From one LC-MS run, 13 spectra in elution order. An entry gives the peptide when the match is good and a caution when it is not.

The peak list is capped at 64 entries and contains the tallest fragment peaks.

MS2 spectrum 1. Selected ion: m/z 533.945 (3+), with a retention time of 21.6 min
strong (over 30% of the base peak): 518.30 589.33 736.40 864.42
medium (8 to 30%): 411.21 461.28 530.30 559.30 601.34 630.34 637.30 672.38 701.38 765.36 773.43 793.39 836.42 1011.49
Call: VSSHPEVGAFAGGVSAK
Confidence: high, 90%
Matched intensity: 69% | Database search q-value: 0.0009
Peak assignments:
461.28 → y5+
518.30 → y6+
589.33 → y7+
736.40 → y8+
637.30 → b6+
793.39 → b8+
864.42 → b9+
1011.49 → b10+

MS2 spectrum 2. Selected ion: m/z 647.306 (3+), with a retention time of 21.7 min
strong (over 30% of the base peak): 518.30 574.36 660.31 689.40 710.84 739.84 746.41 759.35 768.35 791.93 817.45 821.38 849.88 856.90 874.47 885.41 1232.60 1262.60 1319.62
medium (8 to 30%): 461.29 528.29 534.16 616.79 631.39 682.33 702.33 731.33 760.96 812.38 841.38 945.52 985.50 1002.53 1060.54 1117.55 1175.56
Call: GLAYDTSDDQQDITRGK[Carbamidomethyl]
Confidence: very low, 35%
Competing matches: GLAYDTSDDQQD[Carbamidomethyl]ITRGK - very low, 30%; another sequence or form - very low, 35%
Same sequence; the site is what is uncertain.
Peak assignments for the leading candidate:
518.30 → y4+
631.39 → y5+
746.41 → y6+
874.47 → y7+
1002.53 → y8+
1117.55 → y9+
1232.60 → y10+
616.79 → y10++
1319.62 → y11+
660.31 → y11++
710.84 → y12++
768.35 → y13++
849.88 → y14++
885.41 → y15++
985.50 → y8-NH3+
702.33 → y12-NH3++
759.35 → y13-H2O++
841.38 → y14-NH3++

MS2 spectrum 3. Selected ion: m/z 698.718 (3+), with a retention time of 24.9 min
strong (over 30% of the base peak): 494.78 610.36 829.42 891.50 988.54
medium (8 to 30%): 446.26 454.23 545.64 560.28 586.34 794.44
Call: ASVASSTTLISSPSSRVFPAK with an M+1 precursor
Confidence: very low, 35%
Competing matches: another sequence or form - moderate, 65%
Peak assignments:
891.50 → y8+
446.26 → y8++
988.54 → y9+
494.78 → y9++

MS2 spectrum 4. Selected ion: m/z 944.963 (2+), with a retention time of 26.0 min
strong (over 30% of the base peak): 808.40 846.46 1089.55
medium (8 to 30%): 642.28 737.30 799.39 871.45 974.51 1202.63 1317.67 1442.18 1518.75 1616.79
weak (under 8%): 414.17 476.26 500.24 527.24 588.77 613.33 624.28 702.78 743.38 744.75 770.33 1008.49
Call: SSVPSNN[Deamidated]IDGAPSSVELSK
Confidence: moderate, 75%
Competing matches: SSVPSN[Deamidated]NIDGAPSSVELSK - very low, 15%
Same sequence; the site is what is uncertain.
Peak assignments for the leading candidate:
476.26 → y4+
846.46 → y8+
974.51 → y10+
1089.55 → y11+
1202.63 → y12+
1317.67 → y13+
1518.75 → y15+
808.40 → y16++
799.39 → y16-H2O++
414.17 → internal PSNN[Deamidated]
527.24 → internal PSNN[Deamidated]I
642.28 → internal PSNN[Deamidated]ID

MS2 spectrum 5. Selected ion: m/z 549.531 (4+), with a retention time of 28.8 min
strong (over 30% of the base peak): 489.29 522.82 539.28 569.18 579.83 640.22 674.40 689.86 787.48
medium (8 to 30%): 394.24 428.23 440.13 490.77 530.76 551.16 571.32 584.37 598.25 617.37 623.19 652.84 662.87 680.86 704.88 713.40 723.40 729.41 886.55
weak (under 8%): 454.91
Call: QSAEEAIGNLNGTVIGKNTVR + an aluminium ion in place of three protons (+23.958 Da) (site open)
Confidence: high, 90%
Peak assignments:
489.29 → y4+
617.37 → y5+
674.40 → y6+
787.48 → y7+
394.24 → y7++
886.55 → y8+
522.82 → y10++
579.83 → y11++
440.13 → b4+
569.18 → b5+
640.22 → b6+
571.32 → y11-NH3++
713.40 → y14-NH3++
551.16 → b5-H2O+
623.19 → b6-NH3+

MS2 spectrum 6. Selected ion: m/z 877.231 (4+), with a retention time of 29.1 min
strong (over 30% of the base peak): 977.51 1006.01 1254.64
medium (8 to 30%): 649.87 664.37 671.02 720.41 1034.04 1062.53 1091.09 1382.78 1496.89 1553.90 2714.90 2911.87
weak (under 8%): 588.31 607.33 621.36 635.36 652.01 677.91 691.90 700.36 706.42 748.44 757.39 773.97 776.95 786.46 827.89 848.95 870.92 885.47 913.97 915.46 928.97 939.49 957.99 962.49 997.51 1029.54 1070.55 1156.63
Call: IKEAEEK[Carbamidomethyl]TLGGILLPSTAQSKPQGGEVVAVGEGR
Confidence: very low, 25%
Competing matches: IKEAEEKTLGGILLPSTAQSK[Carbamidomethyl]PQGGEVVAVGEGR - very low, 5%; another sequence or form - moderate, 70%
Same sequence; the site is what is uncertain.
Peak assignments for the leading candidate:
588.31 → y6+
786.46 → y8+
1029.54 → y11+
1254.64 → y13+
928.97 → y19++
977.51 → y20++
652.01 → y20+++
1034.04 → y21++
700.36 → b6+
885.47 → b7+
1156.63 → b10+
607.33 → b11++
720.41 → b13++
776.95 → b14++

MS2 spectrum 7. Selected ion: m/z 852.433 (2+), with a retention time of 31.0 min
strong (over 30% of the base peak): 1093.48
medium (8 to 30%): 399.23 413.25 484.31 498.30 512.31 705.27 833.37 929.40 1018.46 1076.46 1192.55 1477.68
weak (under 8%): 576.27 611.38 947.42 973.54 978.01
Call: IIADVVPSEEFDKNAG
Confidence: high, 90%
Matched intensity: 71% | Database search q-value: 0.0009
Peak assignments:
1093.48 → y10+
1192.55 → y11+
1477.68 → y14+
413.25 → b4+
512.31 → b5+
611.38 → b6+
1076.46 → y10-NH3+
484.31 → a5+
399.23 → internal IADV

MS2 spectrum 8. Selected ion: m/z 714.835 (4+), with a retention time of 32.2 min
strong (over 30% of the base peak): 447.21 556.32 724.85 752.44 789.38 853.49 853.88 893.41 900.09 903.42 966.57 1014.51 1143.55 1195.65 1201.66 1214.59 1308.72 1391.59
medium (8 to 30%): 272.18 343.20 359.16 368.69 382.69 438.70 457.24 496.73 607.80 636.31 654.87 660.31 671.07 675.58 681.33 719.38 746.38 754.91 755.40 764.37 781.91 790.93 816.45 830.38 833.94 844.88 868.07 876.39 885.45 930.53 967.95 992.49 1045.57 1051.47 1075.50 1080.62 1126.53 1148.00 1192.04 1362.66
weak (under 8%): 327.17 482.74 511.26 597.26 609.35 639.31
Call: SAPLSHNSQEVEESFAEEEFRHPTV
Confidence: very high, 99%
Matched intensity: 38% | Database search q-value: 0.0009
Peak assignments:
609.35 → y5+
885.45 → y7+
1014.51 → y8+
1143.55 → y9+
1214.59 → y10+
607.80 → y10++
681.33 → y11++
724.85 → y12++
789.38 → y13++
853.88 → y14++
903.42 → y15++
967.95 → y16++
1075.50 → y18++
900.09 → y23+++
1051.47 → b10+
1126.53 → y9-NH3+
844.88 → y14-H2O++
1192.04 → y20-H2O++
1391.59 → b13-NH3+
636.31 → internal PLSHNS

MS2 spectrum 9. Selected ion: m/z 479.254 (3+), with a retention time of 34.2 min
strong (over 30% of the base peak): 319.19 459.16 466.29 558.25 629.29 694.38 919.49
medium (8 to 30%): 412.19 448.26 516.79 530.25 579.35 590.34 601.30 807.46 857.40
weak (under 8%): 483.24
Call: C[Propionamide]HFVAIDIFTAK
Confidence: very low, 35%
Competing matches: another sequence or form - moderate, 65%
Peak assignments:
319.19 → y3+
579.35 → y5+
694.38 → y6+
807.46 → y7+
558.25 → b4+
629.29 → b5+
857.40 → b7+
448.26 → y4-H2O+
530.25 → a4+
601.30 → a5+

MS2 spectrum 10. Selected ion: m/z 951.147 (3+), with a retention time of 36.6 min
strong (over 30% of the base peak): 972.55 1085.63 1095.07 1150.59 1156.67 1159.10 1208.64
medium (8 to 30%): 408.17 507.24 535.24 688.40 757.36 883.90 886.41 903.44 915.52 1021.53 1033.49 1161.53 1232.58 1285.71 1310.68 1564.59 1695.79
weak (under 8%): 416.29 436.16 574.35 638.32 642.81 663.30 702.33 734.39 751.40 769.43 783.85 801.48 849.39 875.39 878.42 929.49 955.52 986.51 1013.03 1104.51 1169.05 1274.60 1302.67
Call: GC[Propionamide]GFVQFANRQSAEEAIGNLNGTVIGK
Confidence: moderate, 70%
Competing matches: another sequence or form - very low, 30%
Peak assignments:
416.29 → y4+
574.35 → y6+
688.40 → y7+
801.48 → y8+
915.52 → y9+
972.55 → y10+
1085.63 → y11+
1156.67 → y12+
1285.71 → y13+
1021.53 → y20++
1095.07 → y21++
1159.10 → y22++
1208.64 → y23++
1310.68 → y25++
436.16 → b4+
535.24 → b5+
663.30 → b6+
783.85 → b14++
883.90 → b16++
955.52 → y10-NH3+
734.39 → y15-H2O++
1013.03 → y20-NH3++
1150.59 → y22-NH3++
875.39 → b16-NH3++
408.17 → a4+
507.24 → a5+

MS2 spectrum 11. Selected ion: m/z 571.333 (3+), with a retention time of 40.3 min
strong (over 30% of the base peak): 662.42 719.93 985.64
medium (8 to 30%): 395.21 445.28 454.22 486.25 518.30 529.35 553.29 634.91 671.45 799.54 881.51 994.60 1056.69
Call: SWDGPLASVKLIIQGK
Confidence: high, 90%
Matched intensity: 72% | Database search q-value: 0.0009
Peak assignments:
445.28 → y4+
671.45 → y6+
799.54 → y7+
985.64 → y9+
1056.69 → y10+
662.42 → y13++
719.93 → y14++

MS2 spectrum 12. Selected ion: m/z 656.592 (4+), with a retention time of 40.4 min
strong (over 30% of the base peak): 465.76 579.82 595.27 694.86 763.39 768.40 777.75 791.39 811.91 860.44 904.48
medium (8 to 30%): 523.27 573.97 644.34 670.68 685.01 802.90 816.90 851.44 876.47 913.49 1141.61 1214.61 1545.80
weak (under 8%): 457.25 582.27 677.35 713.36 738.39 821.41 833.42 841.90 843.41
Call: AALSVEPVLPSFTEIDSGNLRIDR plus an aluminium ion in place of three protons (+23.958 Da), site not determined
Confidence: low, 40%
Competing matches: another sequence or form - low, 60%
Peak assignments:
465.76 → y8++
523.27 → y9++
579.82 → y10++
644.34 → y11++
694.86 → y12++
768.40 → y13++
811.91 → y14++
860.44 → y15++
573.97 → y15+++
851.44 → y23+++
595.27 → b6+
791.39 → b8+
904.48 → b9+
913.49 → y8-NH3+
457.25 → y8-NH3++
1141.61 → y10-NH3+
802.90 → y14-H2O++
763.39 → a8+

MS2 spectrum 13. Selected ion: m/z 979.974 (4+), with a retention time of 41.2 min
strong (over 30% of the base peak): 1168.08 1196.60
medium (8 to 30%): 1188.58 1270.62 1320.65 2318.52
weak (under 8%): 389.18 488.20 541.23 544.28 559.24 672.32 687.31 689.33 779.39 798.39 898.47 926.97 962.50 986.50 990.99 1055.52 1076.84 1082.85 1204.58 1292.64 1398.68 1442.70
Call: SAAEEALQSFSGVTM[Oxidation]PNAE[Carbamidomethyl]QPFRLNWASFSTGEKR
Confidence: very low, 35%
Competing matches: another sequence or form - moderate, 65%
Peak assignments:
898.47 → y15++
962.50 → y16++
1055.52 → y17++
1196.60 → y20++
1320.65 → y22++
1398.68 → y24++
488.20 → b5+
559.24 → b6+
672.32 → b7+
541.23 → b6-H2O+

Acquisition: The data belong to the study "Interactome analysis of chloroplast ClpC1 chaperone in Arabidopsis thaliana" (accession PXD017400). Sample organism: Arabidopsis thaliana. Strep-Tactin XT affinity purification, SDS-PAGE, 6 gel slices per lane, in-gel trypsin digestion, nanoLC C18 100 min gradient, Q Exactive data-dependent MS/MS. The sample: material: rosette leaf, StrepTactin affinity eluate. The sample was digested using trypsin. Instrument | Q Exactive.